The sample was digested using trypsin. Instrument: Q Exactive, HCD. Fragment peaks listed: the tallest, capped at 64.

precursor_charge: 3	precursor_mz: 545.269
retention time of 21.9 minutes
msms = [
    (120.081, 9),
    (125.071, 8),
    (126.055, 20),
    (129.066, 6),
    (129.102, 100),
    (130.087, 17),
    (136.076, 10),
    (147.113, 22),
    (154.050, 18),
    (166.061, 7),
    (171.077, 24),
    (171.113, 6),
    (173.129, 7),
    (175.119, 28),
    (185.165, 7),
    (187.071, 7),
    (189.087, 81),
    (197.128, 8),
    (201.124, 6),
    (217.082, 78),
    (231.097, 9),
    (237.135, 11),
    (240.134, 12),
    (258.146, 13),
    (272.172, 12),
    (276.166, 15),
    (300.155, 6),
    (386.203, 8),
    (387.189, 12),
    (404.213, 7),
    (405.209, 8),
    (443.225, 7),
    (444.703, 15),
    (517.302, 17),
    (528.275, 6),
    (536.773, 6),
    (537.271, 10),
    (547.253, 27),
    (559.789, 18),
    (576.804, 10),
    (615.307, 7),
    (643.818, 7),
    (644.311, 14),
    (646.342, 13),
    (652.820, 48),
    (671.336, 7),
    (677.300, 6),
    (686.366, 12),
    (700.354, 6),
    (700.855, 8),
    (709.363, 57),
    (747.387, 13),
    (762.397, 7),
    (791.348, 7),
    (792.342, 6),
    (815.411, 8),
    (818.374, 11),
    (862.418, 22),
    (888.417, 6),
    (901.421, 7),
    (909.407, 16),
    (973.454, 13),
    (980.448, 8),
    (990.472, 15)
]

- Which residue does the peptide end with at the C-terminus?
  K (lysine).

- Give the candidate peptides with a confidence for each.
  1. SEIGEKQDTELQEK - 0.99

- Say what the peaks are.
  147.113 is y1; 404.213 is y3; 517.302 is y4; 646.342 is y5; 747.387 is y6; 862.418 is y7; 990.472 is y8; 559.789 is y9^2; 652.820 is y11^2; 709.363 is y12^2; 217.082 is b2; 387.189 is b4; 129.102 is y1-H2O; 130.087 is y1-NH3; 258.146 is y2-H2O; 386.203 is y3-H2O; 973.454 is y8-NH3; 615.307 is y10-H2O^2; 643.818 is y11-H2O^2; 644.311 is y11-NH3^2; 700.354 is y12-H2O^2; 700.855 is y12-NH3^2; 189.087 is a2; 171.113 is internal IG; 187.071 is internal GE; 231.097 is internal TE; 300.155 is internal EIG; 443.225 is internal GEKQ